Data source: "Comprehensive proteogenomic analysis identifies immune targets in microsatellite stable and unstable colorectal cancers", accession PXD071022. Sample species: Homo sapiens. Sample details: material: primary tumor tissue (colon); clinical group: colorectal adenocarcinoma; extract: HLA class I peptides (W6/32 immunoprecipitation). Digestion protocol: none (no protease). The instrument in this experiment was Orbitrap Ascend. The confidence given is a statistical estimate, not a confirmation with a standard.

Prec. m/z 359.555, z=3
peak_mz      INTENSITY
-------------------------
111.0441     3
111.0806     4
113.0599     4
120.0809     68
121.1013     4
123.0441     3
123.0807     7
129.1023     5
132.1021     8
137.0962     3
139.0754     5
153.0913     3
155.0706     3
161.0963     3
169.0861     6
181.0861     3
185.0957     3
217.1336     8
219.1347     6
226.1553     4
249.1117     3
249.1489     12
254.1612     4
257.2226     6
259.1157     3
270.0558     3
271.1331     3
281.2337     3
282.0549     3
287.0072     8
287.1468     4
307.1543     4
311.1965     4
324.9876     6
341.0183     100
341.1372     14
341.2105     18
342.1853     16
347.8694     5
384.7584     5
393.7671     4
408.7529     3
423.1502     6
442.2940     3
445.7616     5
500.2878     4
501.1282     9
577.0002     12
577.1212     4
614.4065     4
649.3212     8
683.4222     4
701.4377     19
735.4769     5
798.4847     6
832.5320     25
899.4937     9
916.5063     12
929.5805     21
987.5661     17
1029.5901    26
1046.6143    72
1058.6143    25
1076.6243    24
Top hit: FPPKKLFSL
Probability correct: 0.98
Monoisotopic mass: 1075.6430 Da; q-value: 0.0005; From protein: Sorting nexin-17 (SNX17, Q15036); Order taken from the database: K4-F7
Peaks accounted for:
Imm-F 120.08
y7 832.53
y8 929.58
internal PKKLFS 701.44
b3 342.19
y1 132.10
a2 217.13
y2 219.13
y6 735.48
internal PKKLF 614.41